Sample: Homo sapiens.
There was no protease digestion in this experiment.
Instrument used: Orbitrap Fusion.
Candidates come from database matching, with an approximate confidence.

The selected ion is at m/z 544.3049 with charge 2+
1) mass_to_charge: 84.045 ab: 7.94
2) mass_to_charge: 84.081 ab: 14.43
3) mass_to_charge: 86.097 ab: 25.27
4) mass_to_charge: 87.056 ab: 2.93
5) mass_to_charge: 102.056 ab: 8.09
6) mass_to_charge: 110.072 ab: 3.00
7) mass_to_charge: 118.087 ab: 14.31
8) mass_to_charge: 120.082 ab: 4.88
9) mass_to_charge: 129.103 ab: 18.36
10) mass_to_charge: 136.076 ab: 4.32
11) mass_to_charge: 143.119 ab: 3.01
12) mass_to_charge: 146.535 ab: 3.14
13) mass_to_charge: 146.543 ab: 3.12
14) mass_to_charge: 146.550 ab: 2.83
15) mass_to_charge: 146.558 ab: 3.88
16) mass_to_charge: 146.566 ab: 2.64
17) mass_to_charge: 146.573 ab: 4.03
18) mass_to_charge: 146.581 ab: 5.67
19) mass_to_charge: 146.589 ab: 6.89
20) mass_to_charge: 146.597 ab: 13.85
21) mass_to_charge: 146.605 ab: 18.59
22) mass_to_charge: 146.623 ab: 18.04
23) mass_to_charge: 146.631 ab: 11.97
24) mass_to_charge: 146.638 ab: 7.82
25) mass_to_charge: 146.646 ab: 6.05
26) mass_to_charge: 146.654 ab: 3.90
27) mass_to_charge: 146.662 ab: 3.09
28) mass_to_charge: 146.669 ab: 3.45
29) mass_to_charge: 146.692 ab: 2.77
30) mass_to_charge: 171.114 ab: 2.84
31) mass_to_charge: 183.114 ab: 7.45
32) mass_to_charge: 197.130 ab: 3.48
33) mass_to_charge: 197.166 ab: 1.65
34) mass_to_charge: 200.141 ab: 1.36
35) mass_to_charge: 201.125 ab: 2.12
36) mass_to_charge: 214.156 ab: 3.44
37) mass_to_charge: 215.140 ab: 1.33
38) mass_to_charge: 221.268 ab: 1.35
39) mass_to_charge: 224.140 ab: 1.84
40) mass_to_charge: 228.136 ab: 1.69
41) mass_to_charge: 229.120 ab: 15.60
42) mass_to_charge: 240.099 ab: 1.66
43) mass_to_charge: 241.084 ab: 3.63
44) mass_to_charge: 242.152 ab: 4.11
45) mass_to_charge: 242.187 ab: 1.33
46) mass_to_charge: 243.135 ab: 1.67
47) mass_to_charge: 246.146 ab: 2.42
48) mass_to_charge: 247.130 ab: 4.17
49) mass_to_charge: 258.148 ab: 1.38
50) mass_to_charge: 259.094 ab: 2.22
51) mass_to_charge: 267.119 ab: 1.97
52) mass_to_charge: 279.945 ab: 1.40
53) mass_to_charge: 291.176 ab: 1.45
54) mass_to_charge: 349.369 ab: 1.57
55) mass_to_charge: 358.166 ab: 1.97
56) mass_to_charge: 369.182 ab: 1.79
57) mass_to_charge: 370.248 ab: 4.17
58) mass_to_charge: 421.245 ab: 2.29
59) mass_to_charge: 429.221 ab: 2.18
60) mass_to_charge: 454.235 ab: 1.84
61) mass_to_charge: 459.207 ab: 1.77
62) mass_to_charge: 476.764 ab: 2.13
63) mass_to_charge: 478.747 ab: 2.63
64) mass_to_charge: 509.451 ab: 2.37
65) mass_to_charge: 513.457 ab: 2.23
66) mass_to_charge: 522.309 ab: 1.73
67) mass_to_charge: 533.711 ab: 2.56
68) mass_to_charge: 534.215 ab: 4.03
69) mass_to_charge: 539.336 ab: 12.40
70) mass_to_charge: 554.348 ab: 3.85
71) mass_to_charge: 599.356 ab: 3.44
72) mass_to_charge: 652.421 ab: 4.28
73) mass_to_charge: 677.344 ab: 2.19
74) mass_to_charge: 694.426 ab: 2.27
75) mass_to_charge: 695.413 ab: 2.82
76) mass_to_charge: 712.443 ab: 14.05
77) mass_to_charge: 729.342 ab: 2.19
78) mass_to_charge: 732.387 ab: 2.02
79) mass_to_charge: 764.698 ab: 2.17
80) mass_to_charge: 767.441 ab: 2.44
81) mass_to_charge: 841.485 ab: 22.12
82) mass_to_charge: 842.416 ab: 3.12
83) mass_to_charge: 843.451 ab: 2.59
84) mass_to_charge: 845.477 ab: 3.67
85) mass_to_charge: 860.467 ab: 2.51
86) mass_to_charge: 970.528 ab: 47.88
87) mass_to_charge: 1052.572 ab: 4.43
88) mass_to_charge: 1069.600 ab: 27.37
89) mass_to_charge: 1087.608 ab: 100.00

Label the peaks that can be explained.
1087.608 parent+, 970.528 b8+, 86.097 imm(L/I), 841.485 b7+, 229.120 y2-H2O+, 84.081 imm(K-NH3), 118.087 y1+, 712.443 b6+, 102.056 imm(E), 84.045 imm(E-H2O), 247.130 y2+, 370.248 b3+, 599.356 b5+, 695.413 b6-NH3+, 421.245 b7++, 694.426 b6-H2O+, 476.764 b8-H2O++, 358.166 y3-H2O+, 291.176 b5-H2O++, 242.187 b2+

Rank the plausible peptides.
KLQQTLEEV
Chance of being right: 0.99
Competing matches: n/a

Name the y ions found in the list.
y1 and y2.

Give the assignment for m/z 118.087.
The signal at m/z 118.087 corresponds to y1+, namely the last residue (V), charge 1+.

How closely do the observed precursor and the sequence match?
From the calculated m/z, 544.3033, an error of +2.9 ppm follows.